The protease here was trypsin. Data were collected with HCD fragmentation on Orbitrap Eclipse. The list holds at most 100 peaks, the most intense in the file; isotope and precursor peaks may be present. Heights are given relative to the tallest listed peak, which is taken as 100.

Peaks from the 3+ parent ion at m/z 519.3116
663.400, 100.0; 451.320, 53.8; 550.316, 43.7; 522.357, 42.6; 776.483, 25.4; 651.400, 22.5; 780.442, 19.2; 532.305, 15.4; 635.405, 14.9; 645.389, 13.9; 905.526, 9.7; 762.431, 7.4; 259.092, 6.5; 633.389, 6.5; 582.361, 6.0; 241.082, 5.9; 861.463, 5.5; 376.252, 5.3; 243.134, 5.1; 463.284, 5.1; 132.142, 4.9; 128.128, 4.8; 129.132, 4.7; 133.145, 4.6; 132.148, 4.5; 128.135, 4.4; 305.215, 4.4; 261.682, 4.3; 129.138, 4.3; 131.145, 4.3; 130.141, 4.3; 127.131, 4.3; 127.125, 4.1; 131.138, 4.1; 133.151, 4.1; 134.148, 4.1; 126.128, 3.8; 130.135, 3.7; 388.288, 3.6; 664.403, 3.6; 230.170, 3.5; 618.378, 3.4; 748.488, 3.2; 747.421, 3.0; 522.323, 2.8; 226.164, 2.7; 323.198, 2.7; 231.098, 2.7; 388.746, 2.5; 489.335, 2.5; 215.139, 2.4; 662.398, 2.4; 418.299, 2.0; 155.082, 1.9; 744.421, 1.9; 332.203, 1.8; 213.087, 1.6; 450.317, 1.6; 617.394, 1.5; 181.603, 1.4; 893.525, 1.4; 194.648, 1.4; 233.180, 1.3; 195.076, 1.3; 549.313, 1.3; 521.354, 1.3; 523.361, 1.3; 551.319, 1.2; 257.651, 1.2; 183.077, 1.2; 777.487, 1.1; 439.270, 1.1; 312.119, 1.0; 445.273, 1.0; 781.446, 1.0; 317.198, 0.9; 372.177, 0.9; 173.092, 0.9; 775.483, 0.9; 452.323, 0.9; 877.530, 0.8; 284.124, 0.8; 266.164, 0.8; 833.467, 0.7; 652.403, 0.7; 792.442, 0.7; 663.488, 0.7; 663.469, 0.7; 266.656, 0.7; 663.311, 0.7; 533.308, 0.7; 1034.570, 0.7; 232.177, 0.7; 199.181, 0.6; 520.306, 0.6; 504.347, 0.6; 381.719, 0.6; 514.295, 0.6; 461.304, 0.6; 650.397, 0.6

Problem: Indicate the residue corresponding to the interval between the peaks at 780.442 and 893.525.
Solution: Observed difference: 113.083. Matching residue: leucine or isoleucine (L/I). Residue mass: 113.084.

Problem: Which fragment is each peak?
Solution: 451.320 -> y1 +K(+304.21); 226.164 -> y1^2+; 522.357 -> y2 +A; 261.682 -> y2^2+; 651.400 -> y3 +E; 780.442 -> y4 +E; 893.525 -> y5 +I; 376.252 -> b1 +(+304.21)-A; 463.284 -> b2 +S; 550.316 -> b3 +S; 663.400 -> b4 +L; 776.483 -> b5 +I; 905.526 -> b6 +E; 1034.570 -> b7 +E; 504.347 -> y2-18; 633.389 -> y3-18; 317.198 -> y3-18^2+; 762.431 -> y4-18; 381.719 -> y4-18^2+; 445.273 -> b2-18; 532.305 -> b3-18; 645.389 -> b4-18; 522.323 -> a3; 635.405 -> a4; 748.488 -> a5; 877.530 -> a6; 215.139 -> int. IE-28; 231.098 -> int. EE-28; 241.082 -> int. EE-18; 243.134 -> int. IE; 259.092 -> int. EE; 372.177 -> int. IEE; 305.215 -> intact tag; 126.128 -> reporter ion; 127.125 -> reporter ion; 127.131 -> reporter ion; 128.128 -> reporter ion; 128.135 -> reporter ion; 129.132 -> reporter ion; 129.138 -> reporter ion; 130.135 -> reporter ion; 130.141 -> reporter ion; 131.138 -> reporter ion; 131.145 -> reporter ion; 132.142 -> reporter ion; 132.148 -> reporter ion; 133.145 -> reporter ion; 133.151 -> reporter ion; 134.148 -> reporter ion; 452.323 -> y1 M+1; 523.361 -> y2 M+1; 533.308 -> b3-18 M+1; 551.319 -> b3 M+1; 652.403 -> y3 M+1; 664.403 -> b4 M+1; 777.487 -> b5 M+1; 781.446 -> y4 M+1

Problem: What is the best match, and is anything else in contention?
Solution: {"(+304.21)-ASSLIEEAK(+304.21)": 0.99}

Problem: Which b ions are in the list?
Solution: b1, b2, b3, b4, b5, b6 and b7.